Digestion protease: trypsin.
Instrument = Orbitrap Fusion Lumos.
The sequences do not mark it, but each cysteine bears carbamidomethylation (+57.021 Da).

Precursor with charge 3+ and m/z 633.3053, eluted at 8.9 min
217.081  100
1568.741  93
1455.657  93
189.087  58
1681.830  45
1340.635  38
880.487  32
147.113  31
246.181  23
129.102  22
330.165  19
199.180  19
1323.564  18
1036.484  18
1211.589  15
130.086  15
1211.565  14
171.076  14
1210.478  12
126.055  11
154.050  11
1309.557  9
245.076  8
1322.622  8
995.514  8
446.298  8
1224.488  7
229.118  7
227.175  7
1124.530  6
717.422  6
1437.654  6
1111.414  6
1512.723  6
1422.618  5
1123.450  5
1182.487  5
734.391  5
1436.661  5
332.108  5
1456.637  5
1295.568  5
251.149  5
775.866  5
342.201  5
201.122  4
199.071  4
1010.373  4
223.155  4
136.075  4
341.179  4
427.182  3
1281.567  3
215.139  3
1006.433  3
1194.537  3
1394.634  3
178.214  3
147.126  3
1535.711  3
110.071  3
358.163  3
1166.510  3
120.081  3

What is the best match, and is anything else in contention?
SEILDESEDYRDTVVK [99%]

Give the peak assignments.
129.10 y1-H2O, 130.09 y1-NH3, 136.08 Imm-Y, 147.11 y1, 189.09 a2, 199.07 b2-H2O, 199.18 IL-CO internal, 201.12 TV internal, 215.14 y4-NH3 2+, 217.08 b2, 227.18 IL internal, 229.12 LD internal, 245.08 DE internal, 246.18 y2, 330.17 b3, 332.11 DES internal, 342.20 ILD internal, 358.16 LDE internal, 446.30 y4, 717.42 y6, 775.87 y13-H2O 2+, 880.49 y7, 995.51 y8, 1211.59 y10, 1322.62 y11-H2O, 1340.64 y11, 1437.65 y12-H2O, 1455.66 y12, 1568.74 y13, 1681.83 y14

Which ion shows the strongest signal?
The peak at m/z 217.081 is assigned to b2, which represents the first 2 residues (SE), charge 1+.

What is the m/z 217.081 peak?
The ion at m/z 217.081 is b2, corresponding to the first 2 residues (SE), charge 1+.